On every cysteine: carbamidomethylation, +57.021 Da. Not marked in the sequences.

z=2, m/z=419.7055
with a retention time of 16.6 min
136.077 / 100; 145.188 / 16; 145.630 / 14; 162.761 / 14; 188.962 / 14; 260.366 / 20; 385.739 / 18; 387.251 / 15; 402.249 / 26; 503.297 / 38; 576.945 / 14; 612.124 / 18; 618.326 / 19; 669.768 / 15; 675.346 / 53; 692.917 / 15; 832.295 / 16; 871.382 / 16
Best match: YGDTGVAR, 0.99
Modifications: none
Chemical formula: C35H55N11O13
Calculated monoisotopic mass: 837.3981 Da
Matched intensity: 53%
Bond coverage: 4 of 7
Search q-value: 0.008
Protein's organism: Trichoplusia ni
Neutral mass: 837.396 Da
Ion assignments: Y immonium = 136.077, y7 = 675.346, y5 = 503.297, y4 = 402.249, y6 = 618.326

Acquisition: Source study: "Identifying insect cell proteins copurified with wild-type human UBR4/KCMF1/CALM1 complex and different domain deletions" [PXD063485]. Sample: Trichoplusia ni. Sample conditions: strain: High Five cells; material: purified recombinant human UBR4/KCMF1/CALM1 complex with copurified insect proteins; extract: HisTrap affinity and size-exclusion purification. Digestion of the proteins employed trypsin. Precursors were fragmented using HCD; instrument: Orbitrap Exploris 480.